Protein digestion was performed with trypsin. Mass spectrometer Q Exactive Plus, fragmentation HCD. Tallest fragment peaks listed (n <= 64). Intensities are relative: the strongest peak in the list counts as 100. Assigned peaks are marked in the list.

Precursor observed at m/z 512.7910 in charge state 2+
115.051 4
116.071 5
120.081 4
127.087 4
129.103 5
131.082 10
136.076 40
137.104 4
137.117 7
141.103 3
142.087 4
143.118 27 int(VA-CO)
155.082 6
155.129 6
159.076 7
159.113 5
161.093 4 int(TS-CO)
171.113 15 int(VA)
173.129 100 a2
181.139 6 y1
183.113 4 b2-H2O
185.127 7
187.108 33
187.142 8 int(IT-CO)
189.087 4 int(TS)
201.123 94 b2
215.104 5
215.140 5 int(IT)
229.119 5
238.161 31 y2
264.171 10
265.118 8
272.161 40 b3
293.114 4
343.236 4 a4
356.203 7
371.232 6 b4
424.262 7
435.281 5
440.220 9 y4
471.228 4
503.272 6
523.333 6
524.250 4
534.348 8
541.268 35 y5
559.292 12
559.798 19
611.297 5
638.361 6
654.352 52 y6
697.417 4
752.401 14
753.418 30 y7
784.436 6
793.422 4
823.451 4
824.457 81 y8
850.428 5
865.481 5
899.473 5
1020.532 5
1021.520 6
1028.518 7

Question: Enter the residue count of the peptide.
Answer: Number of residues: 10.

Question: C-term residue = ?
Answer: R, that is, arginine.

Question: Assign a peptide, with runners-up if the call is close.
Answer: TVAVITSDGR(+6.02) - very strong

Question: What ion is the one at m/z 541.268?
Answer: For m/z 541.268, the assignment is y5: the last 5 residues (TSDGR), charge 1+.

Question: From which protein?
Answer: U6 snRNA-associated Sm-like protein LSm8 (LSM8, O95777), residues 12 to 21.

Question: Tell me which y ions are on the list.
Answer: y1, y2, y4, y5, y6, y7 and y8.

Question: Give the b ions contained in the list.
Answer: b2, b3 and b4.